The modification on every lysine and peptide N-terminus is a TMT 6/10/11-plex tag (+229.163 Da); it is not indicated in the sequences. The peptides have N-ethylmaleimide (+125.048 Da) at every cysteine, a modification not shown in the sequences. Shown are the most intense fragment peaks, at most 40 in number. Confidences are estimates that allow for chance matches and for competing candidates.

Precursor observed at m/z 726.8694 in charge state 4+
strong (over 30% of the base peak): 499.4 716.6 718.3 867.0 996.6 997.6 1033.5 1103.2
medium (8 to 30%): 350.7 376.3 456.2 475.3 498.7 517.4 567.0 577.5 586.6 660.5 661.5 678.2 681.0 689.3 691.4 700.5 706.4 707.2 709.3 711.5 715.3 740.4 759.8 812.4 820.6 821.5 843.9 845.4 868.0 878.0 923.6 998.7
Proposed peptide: DLMDEEAVCLQMLEETPQVK 90%
Modifications: only the fixed ones
Share of listed intensity explained: 24%
Taxon: Mus musculus
Order taken from the database: D1-A7, V8-L10, Q11-M12, E14-T16, P17-Q18
Ions assigned:
mz,ion
350.7,y4^2
376.3,y1
475.3,y2
700.5,y4
716.6,y10^2
867.0,b12^2
923.6,b13^2
1033.5,b7
1103.2,b16^2

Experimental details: Derived from Mus musculus. Proteolytic enzyme: trypsin. Peptides were fragmented with CID and the spectra were recorded on LTQ Orbitrap Velos. Fragment tolerance: 0.5 m/z.